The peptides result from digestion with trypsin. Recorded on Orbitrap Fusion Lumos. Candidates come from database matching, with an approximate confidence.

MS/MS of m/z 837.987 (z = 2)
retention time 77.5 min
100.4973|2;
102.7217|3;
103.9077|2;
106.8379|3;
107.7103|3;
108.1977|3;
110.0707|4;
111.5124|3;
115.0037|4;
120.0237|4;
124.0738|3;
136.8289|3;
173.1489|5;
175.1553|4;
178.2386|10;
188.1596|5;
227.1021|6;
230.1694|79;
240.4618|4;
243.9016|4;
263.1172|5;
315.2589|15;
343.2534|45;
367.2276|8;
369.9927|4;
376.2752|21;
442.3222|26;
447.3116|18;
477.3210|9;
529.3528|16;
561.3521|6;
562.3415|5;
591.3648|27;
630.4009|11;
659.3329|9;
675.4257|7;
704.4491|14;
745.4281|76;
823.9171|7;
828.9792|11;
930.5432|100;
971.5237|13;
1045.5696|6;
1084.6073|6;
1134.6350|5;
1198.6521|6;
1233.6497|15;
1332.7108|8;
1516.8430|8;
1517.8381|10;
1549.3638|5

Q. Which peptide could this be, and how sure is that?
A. (+229.16)-LVSTDPEINTK(+229.16) - 0.99

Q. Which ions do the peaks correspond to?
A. 376.2752 = y1 | 477.3210 = y2 | 591.3648 = y3 | 704.4491 = y4 | 930.5432 = y6 | 1045.5696 = y7 | 1233.6497 = y9 | 1332.7108 = y10 | 343.2534 = b1 | 442.3222 = b2 | 529.3528 = b3 | 630.4009 = b4 | 745.4281 = b5 | 971.5237 = b7 | 1084.6073 = b8 | 1198.6521 = b9 | 315.2589 = a1 | 828.9792 = precursor-18^2 | 227.1021 = internal-PE | 230.1694 = intact tag

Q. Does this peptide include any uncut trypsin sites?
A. No missed sites.